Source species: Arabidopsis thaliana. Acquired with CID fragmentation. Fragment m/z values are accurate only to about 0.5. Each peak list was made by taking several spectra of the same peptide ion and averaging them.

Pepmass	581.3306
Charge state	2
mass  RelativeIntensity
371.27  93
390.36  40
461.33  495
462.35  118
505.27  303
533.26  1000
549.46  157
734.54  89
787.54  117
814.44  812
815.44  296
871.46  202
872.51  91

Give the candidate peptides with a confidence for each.
[+144.1021]-LDC[+57.0215]PAIGK[+144.1021]
Match confidence: 98%
Runners-up: n/a

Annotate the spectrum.
461.33	y3
462.35	y3 isotope
505.27	a3
533.26	b3
814.44	b6
815.44	b6 isotope
871.46	b7
872.51	b7 isotope

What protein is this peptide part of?
Heat shock 70 kDa protein 7, chloroplastic (HSP70-7, Q9LTX9), residues 177 to 184.

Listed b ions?
b3, b6 and b7.